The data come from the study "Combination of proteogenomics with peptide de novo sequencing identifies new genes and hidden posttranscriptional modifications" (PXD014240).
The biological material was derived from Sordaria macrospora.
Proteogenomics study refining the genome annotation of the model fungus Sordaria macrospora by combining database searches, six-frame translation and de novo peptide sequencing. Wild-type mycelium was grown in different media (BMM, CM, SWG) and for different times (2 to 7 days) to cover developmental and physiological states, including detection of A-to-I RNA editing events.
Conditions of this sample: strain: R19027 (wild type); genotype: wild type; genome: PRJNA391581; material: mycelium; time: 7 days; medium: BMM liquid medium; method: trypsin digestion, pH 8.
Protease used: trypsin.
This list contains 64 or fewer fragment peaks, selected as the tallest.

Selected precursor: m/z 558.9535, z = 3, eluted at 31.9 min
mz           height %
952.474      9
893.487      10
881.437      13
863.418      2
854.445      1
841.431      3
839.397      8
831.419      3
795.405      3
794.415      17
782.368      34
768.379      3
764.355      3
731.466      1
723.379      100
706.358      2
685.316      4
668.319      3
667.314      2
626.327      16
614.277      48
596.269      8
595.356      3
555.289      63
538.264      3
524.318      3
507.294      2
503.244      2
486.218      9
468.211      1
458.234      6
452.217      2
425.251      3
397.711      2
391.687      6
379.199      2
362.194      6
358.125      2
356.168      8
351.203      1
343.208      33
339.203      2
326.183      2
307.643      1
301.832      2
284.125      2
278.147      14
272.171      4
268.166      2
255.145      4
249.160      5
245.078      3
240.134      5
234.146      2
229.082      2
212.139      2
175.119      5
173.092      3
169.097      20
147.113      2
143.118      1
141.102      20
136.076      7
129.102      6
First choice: (+42.01)-ADEKQPAVAPAPDAPR
How sure: 0.99
PTMs: acetylation on the N-terminus
Formula: C72H115N21O25
Calculated monoisotopic mass: 1673.8373 Da
Error: +0.8 ppm
Share of listed intensity explained: 88%
Bonds covered: 14 of 15
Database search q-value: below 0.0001
Source protein: DUF895 domain membrane protein (SMACR_09175, A0A8S8ZHD4)
Organism: Sordaria macrospora
Ion assignments: internal PA-CO 141.102; internal PA 169.097; y1 175.119; b2 229.082; internal APA 240.134; internal DE 245.078; y2-NH3 255.145; internal PAV 268.166; y2 272.171; y5^2+ 278.147; internal APD 284.125; b5^2+ 307.643; y3-NH3 326.183; internal PAVA 339.203; y3 343.208; b6^2+ 356.168; b3 358.125; y7^2+ 362.194; b7^2+ 391.687; y8^2+ 397.711; internal KQPA 425.251; internal PAPDA 452.217; y4 458.234; b4-H2O 468.211; b4 486.218; internal PAVAPA 507.294; y5-NH3 538.264; y5 555.289; b5-H2O 596.269; b5 614.277; y6 626.327; y7-NH3 706.358; y7 723.379; b7-H2O 764.355; b7 782.368; y8 794.415; b8-H2O 863.418; b8 881.437; y9 893.487; b9 952.474